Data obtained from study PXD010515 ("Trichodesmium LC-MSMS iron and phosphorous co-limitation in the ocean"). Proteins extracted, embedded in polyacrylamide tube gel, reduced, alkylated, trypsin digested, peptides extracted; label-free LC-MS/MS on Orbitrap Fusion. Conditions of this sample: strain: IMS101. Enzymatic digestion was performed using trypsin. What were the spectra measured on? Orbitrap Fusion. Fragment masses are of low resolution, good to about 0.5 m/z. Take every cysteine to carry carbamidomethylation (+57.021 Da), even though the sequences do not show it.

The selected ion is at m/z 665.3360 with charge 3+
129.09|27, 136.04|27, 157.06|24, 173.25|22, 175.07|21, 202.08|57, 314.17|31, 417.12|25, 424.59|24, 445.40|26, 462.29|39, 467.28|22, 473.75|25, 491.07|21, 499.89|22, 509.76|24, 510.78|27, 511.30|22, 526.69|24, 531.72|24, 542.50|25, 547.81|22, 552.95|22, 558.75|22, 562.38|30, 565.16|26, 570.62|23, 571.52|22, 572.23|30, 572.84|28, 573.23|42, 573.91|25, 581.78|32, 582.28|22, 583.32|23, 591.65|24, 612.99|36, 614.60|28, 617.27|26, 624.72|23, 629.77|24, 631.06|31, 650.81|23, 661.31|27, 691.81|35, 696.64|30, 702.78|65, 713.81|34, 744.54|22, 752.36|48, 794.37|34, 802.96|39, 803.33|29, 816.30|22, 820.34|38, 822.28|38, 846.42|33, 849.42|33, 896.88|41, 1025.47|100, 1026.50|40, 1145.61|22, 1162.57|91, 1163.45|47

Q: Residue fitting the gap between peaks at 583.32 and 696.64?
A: The step is 113.32; leucine or isoleucine (L/I) has residue mass 113.08 and matches it.

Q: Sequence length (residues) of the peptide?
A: Peptide length = 18 residues.

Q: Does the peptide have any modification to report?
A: No, none to report.

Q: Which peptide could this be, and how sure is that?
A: SNTSTVEIHTVEINHQGK, very strong, 99%

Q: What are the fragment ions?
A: {"y5": 583.32, "y6": 696.64, "y9": 1025.47, "y10": 1162.57, "y10 2+": 581.78, "y12 2+": 702.78, "y13 2+": 752.36, "y14 2+": 802.96, "y15 2+": 846.42, "y16 2+": 896.88, "b2": 202.08, "b5": 491.07, "y1-H2O": 129.09, "y3-H2O": 314.17, "y10-NH3": 1145.61, "b6-H2O": 572.23, "y9 M+1": 1026.50, "y10 M+1": 1163.45}

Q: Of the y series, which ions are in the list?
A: y5, y6, y9, y10, y12, y13, y14, y15 and y16.